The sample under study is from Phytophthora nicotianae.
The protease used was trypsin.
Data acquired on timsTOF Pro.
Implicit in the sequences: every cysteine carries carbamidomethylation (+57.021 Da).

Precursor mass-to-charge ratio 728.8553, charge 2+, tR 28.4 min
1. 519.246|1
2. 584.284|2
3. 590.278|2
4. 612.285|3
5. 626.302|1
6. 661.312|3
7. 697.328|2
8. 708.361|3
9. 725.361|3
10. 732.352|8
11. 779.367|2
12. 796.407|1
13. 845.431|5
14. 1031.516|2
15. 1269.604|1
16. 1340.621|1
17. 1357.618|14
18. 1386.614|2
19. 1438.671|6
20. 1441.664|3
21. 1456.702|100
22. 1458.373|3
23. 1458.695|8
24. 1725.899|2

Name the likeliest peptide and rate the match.
  VPDNWLAAACPSR	very high, 99%

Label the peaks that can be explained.
519.25 y4; 584.28 a5; 590.28 y5; 612.29 b5; 626.30 PDNWL internal; 661.31 y6; 725.36 b6; 732.35 y7; 779.37 b7-NH3; 796.41 b7; 845.43 y8; 1031.52 y9; 1340.62 y12-NH3; 1357.62 y12; 1456.70 precursor

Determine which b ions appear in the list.
b5, b6 and b7.

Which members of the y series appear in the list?
y4, y5, y6, y7, y8, y9 and y12.

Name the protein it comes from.
Dynein beta chain, flagellar outer arm (L916_01703, W2JQP4), residues 4778 to 4790; it is shared, with other genes numbering 4.